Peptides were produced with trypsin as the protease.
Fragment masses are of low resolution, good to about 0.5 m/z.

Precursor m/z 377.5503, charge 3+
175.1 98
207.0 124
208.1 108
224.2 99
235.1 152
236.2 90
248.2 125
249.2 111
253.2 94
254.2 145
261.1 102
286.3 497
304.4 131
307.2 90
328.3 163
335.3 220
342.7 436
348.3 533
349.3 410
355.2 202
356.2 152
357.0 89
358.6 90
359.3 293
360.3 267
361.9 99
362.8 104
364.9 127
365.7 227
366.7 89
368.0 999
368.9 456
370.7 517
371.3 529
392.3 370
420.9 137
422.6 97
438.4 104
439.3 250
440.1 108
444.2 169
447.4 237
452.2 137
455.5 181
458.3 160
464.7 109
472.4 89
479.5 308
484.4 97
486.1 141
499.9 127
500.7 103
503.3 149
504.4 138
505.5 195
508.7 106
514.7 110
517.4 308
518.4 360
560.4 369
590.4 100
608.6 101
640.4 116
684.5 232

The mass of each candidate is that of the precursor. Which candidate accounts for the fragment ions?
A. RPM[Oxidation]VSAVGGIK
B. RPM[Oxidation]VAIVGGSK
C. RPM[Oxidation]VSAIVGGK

B; RPM[Oxidation]VAIVGGSK. Matched b and y fragment ions: 4 for A, 13 for B and 7 for C.

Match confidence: 95%
Identified fragments:
y5^2	224.2
b2	254.2
b5^2	286.3
b6^2	342.7
y4	348.3
y8^2	365.7
b7^2	392.3
b8^2	420.9
y9^2	439.3
y5	447.4
y6	560.4
b6	684.5